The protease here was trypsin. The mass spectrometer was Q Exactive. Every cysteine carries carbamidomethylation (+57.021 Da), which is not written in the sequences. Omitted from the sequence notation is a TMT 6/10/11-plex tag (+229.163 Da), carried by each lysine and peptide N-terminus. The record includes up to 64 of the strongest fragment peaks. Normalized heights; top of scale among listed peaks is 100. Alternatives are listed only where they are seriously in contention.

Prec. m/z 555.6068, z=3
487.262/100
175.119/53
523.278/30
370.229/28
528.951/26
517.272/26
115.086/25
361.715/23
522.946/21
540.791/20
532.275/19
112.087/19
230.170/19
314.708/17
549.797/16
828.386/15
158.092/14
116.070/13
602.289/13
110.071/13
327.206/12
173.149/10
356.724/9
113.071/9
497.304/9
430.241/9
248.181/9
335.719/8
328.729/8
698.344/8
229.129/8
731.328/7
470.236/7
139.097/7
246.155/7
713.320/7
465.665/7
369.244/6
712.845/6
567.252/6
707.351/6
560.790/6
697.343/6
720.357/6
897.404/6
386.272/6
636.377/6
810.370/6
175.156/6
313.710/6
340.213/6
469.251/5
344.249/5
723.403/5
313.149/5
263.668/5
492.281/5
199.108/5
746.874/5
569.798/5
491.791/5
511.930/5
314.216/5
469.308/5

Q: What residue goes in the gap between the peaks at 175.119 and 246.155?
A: Gap: 71.036 | Match: alanine (A) | Residue mass: 71.037

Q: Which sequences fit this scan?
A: RGARS(+79.97)PEDGPSAR
Certainty: confident
Alternatives: nothing close

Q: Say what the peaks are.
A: y1 (175.12) | y2 (246.16) | y4 (430.24) | y5 (487.26) | y6 (602.29) | y7 (731.33) | y8 (828.39) | b1 (386.27) | b4++ (335.72) | y1-NH3 (158.09) | y2-NH3 (229.13) | y5-H2O (469.25) | y5-NH3 (470.24) | y7-H2O (713.32) | y8-H2O (810.37) | y9-H3PO4 (897.40) | b3-NH3 (497.30) | b4-NH3++ (327.21) | b5-H3PO4++ (370.23) | b8-H3PO4++ (540.79) | prec-H3PO4+++ (522.95) | int(GPSA) (313.15) | imm R-NH3 (112.09) | intact tag (230.17) | prec-H3PO4+++ M+1 (523.28)

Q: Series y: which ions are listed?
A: y1, y2, y4, y5, y6, y7 and y8.

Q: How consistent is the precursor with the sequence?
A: Compared with the calculated m/z (555.6071), the error amounts to -0.5 ppm.

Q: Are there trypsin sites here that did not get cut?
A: 2, after R1 and R4.